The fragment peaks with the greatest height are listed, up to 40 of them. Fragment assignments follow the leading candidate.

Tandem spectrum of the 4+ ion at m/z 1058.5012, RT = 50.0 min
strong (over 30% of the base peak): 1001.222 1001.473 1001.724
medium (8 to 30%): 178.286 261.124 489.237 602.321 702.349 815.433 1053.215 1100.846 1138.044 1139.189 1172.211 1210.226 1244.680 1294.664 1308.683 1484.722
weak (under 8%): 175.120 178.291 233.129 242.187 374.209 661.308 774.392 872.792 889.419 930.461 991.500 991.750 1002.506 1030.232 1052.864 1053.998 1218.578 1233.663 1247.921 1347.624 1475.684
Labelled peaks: y1 at 175.12 | y5 at 661.31 | y6 at 774.39 | y7 at 889.42 | y8 at 1002.51 | y10 at 1218.58 | y11 at 1347.62 | y13 at 1475.68 | y30+++ at 1100.85 | y31+++ at 1139.19 | y32+++ at 1172.21 | y33+++ at 1210.23 | y34+++ at 1247.92 | y36++++ at 1001.22 | b4 at 489.24 | b5 at 602.32 | b7 at 815.43 | b8 at 930.46 | parent-NH3++++ at 1054.00 | int PYI at 374.21 | int PYINVD at 702.35 | y36++++ 13C at 1001.47 | y36++++ 13C2 at 1001.72
Assignment: LDPYINVDPGTMSPIQHGEVFVTEDGAETDLDLGHYER at M+1
Certainty: fairly high, 90%
Modifications: none
Matched intensity: 74%
Species: Escherichia coli
Neutral mass: 4229.976 Da (M+1 peak)
Stretches of unproven order: L1-D2, P3-Y4, P9-D25, G26-A27, T29-D30, G34-E37

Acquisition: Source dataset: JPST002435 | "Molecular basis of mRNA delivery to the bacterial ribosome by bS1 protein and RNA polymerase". The specimen is from Escherichia coli. The sample: fraction: peptide SEC fraction 6. Proteins were proteolysed with trypsin. Measured on Orbitrap Fusion Lumos (HCD).